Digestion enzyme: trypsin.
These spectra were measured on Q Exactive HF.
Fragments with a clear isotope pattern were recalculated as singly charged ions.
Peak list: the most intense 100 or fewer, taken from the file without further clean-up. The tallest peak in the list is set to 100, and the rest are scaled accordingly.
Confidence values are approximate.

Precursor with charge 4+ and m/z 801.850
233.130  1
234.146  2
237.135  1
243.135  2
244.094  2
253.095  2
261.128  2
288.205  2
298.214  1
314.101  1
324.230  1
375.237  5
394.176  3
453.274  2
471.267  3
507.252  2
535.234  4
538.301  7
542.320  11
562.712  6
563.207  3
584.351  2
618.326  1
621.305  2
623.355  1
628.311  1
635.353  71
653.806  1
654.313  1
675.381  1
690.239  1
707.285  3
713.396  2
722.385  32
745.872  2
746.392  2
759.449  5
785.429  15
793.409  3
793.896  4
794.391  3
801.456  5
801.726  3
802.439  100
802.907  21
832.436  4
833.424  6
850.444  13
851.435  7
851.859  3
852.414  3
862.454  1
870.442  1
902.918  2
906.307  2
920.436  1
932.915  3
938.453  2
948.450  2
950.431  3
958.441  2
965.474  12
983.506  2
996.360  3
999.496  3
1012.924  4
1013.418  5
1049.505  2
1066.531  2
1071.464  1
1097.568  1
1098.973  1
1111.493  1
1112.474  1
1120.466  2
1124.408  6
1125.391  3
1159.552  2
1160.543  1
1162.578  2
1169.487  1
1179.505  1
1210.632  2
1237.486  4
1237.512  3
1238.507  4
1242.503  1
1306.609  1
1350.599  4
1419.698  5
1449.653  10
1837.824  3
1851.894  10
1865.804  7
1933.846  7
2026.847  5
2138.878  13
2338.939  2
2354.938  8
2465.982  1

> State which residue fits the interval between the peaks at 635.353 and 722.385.
The step is 87.032; serine (S) has residue mass 87.032 and matches it.

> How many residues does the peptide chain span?
Length: 26 residues.

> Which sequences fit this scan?
YSFHGDC[Carbamidomethyl]EQILVHDYC[Carbamidomethyl]NTDQSPYSLR (prob. 0.99)

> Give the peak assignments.
- 635.353: y5
- 722.385: y6
- 2138.878: b17
- 850.444: y7
- 965.474: y8
- 1449.653: b12
- 2354.938: b19
- 538.301: y4
- 833.424: y7-NH3
- 562.712: b9++
- 1124.408: b9
- 1013.418: b16++ 13C
- 375.237: y3
- 1237.486: b10
- 1012.924: b16++
- 832.436: y7-H2O
- 535.234: b4
- 1350.599: b11
- 996.360: b8
- 932.915: b15++
- 707.285: b6
- 948.450: y8-NH3
- 288.205: y2
- 1049.505: y9-NH3
- 1066.531: y9
- 1120.466: b18++
- 253.095: HD internal
- 244.094: DQ internal
- 1169.487: b19-NH3++
- 618.326: y5-NH3
- 237.135: VH internal
- 2465.982: b20-NH3

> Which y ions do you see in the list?
y2, y3, y4, y5, y6, y7, y8 and y9.

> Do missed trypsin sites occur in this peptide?
The peptide contains none.